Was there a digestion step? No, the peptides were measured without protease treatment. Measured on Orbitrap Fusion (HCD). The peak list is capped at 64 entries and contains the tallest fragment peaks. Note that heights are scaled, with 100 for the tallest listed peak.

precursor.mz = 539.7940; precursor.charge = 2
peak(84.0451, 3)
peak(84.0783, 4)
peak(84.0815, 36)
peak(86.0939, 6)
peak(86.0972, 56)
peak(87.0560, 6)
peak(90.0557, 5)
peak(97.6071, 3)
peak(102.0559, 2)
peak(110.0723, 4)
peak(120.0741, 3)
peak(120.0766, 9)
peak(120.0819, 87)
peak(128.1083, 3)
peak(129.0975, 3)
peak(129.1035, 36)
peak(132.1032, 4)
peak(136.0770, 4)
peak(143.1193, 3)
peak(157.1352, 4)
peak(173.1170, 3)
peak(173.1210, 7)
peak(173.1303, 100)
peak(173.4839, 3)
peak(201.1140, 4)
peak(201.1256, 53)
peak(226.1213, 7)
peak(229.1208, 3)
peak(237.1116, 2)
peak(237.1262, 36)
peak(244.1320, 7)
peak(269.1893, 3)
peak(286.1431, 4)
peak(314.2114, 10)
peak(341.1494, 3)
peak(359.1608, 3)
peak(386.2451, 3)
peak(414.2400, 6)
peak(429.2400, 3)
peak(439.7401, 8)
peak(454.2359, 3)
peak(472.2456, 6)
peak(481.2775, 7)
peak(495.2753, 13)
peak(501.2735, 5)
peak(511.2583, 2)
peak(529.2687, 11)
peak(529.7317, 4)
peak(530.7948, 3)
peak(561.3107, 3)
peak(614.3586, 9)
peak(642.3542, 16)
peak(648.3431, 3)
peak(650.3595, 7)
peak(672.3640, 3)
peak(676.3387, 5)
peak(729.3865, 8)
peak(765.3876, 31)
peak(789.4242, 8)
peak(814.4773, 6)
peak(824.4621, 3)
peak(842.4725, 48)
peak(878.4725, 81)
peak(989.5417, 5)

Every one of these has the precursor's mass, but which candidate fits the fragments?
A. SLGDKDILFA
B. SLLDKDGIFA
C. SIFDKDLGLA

Candidate B. b and y ions matched: 10 for A, 14 for B and 6 for C.

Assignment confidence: 99%
Ion assignments: 84.08 imm K-17, 86.10 imm L/I, 90.06 y1, 120.08 imm F, 173.13 a2, 201.13 b2, 229.12 LD internal, 237.13 y2, 244.13 DK internal, 286.14 DGI internal, 314.21 b3, 359.16 DKD internal, 414.24 KDGI internal, 429.24 b4, 439.74 y8^2+, 472.25 LDKD internal, 495.28 b9^2+, 530.79 precursor-18^2+, 650.36 y6, 672.36 b6, 729.39 b7, 765.39 y7, 814.48 a8, 824.46 b8-18, 842.47 b8, 878.47 y8, 989.54 b9